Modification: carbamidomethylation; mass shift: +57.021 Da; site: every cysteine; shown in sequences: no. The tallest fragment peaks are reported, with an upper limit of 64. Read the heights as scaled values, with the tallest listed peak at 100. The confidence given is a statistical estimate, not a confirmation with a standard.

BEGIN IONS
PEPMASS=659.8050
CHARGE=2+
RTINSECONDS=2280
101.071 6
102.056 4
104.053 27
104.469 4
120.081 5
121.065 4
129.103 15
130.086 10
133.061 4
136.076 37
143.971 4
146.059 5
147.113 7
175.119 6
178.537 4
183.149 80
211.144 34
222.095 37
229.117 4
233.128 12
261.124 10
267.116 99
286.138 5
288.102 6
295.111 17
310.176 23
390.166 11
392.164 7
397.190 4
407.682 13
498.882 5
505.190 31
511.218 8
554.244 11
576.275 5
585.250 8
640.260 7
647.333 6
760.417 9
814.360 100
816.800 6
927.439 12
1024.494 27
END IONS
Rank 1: MYPLPYEDYK
Confidence in the match: 99%
PTMs: none | Calculated mass: 1317.5951 Da | Precursor mass error: +0.2 ppm | Matched intensity: 79% | Backbone bonds with an ion: 6 of 9 | Neutral mass: 1317.595 Da | Specificity: one end was not made by the enzyme | Stretches of unproven order: M1-Y2, P5-Y6, E7-D8
Fragment matches:
102.056	immonium E
104.053	immonium M
129.103	y1-H2O
130.086	y1-NH3
136.076	immonium Y
147.113	y1
183.149	int(PL-CO)
211.144	int(PL)
233.128	int(YP-CO)
261.124	int(YP)
267.116	a2
295.111	b2
310.176	y2
390.166	int(PYE)
392.164	b3
407.682	y6++
505.190	int(PYED)
554.244	y4
814.360	y6
927.439	y7
1024.494	y8

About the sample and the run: Proteins were subjected to digestion with trypsin. Spectra were acquired by HCD fragmentation; the instrument was Q Exactive HF.